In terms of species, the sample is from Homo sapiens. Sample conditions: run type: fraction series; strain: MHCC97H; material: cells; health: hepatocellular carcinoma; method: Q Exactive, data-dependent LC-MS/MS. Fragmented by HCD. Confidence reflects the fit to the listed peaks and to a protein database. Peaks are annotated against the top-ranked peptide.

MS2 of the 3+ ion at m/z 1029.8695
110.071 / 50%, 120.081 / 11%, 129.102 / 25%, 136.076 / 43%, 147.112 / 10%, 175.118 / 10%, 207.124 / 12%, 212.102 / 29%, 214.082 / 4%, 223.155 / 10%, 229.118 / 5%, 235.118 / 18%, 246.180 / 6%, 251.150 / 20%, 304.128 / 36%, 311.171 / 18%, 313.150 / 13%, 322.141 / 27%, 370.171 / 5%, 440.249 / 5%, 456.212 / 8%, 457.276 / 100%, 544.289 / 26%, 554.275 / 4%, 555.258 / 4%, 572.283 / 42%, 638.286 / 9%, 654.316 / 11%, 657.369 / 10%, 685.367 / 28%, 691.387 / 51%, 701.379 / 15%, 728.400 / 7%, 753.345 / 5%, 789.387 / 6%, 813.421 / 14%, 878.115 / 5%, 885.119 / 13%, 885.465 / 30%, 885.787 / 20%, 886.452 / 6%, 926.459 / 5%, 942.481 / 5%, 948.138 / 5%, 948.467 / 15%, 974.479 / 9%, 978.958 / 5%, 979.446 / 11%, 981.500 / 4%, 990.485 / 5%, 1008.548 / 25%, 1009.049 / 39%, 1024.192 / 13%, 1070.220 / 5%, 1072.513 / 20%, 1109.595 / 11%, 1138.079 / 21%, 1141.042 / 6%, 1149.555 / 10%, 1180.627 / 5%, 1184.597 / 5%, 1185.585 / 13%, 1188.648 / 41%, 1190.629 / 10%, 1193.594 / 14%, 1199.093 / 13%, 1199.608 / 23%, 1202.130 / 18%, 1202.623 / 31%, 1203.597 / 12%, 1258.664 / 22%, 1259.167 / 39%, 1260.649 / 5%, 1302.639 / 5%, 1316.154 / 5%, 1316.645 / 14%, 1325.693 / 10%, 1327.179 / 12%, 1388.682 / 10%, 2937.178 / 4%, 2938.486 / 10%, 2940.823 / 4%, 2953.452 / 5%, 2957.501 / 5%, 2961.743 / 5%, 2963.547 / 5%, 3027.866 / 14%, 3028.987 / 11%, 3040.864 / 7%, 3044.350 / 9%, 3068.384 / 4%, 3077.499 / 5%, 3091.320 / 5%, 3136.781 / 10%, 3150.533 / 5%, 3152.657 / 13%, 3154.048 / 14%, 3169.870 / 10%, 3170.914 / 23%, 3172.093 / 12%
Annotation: 110.07 is imm. H, 120.08 is imm. F, 129.10 is y1-H2O, 136.08 is imm. Y, 147.11 is y1, 207.12 is internal PH-CO, 212.10 is internal PN, 223.16 is internal IH-CO, 229.12 is internal DL, 235.12 is internal PH, 246.18 is y2, 251.15 is internal IH, 304.13 is b3-H2O, 311.17 is internal PNV, 322.14 is b3, 440.25 is y4-NH3, 457.28 is y4, 544.29 is a5, 554.28 is b5-H2O, 572.28 is b5, 657.37 is a6, 685.37 is b6, 691.39 is y6, 813.42 is b7, 981.50 is b17-NH3++, 1008.55 is y17++, 1009.05 is y17++ isotope, 1024.19 is precursor-NH3+++, 1072.51 is b10, 1109.60 is y10, 1138.08 is y20++, 1141.04 is b20-NH3++, 1149.56 is b20++, 1185.59 is b11, 1193.59 is y21-NH3++, 1199.09 is b21++, 1202.13 is y21++, 1202.62 is y21++ isotope, 1258.66 is y22++, 1259.17 is y22++ isotope, 1316.15 is b23++, 1316.65 is b23++ isotope, 1327.18 is y23++
Proposed sequence: ASYIHLQGSDLRPQFHQFTAVPHPNVK
Probability: 99%
Alternatives: none close
Mods: none
Formula: C141H211N41O38
Calculated mass: 3086.5839 Da
Mass error: +0.9 ppm
Bonds covered: 13 of 26
From protein: Serine/threonine-protein phosphatase 5 (PPP5C, P53041)
Residues: 459-485
Species: Homo sapiens
Neutral mass: 3086.587 Da
Order not shown by the fragments: A1-Y3, G8-D10, R12-Q17, F18-A20, P22-H23, P24-N25